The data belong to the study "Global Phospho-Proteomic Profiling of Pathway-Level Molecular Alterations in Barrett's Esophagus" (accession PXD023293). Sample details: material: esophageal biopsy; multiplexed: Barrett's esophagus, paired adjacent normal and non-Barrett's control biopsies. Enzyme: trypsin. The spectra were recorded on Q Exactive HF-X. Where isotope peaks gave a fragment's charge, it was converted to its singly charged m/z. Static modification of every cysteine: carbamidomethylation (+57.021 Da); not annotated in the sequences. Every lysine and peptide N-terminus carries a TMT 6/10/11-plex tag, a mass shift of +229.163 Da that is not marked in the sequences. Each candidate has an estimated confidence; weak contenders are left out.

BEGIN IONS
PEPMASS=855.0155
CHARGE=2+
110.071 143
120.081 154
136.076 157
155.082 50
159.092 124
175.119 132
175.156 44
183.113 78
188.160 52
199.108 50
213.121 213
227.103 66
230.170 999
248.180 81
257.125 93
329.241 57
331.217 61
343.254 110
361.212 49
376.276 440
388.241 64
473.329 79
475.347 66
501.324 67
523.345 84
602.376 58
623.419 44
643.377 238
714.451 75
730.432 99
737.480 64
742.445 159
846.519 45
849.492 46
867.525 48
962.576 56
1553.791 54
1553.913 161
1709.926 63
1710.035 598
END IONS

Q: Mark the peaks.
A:
Imm-F 120.081
tag ion 230.170
b1 331.217
y1 376.276
b2 388.241
a3 473.329
b3 501.324
y2 523.345
b4 602.376
b5 730.432
y4 737.480
y5-NH3 849.492
y6-NH3 962.576

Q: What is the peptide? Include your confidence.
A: TGLTQIETLFK - 0.99

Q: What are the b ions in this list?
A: b1, b2, b3, b4 and b5.

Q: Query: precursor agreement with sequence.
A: By calculation the m/z is 855.0161, which means an error of -0.7 ppm.

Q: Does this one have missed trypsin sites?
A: Count: 0.

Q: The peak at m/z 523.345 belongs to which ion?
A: m/z 523.345: y2, the last 2 residues (FK), charge 1+.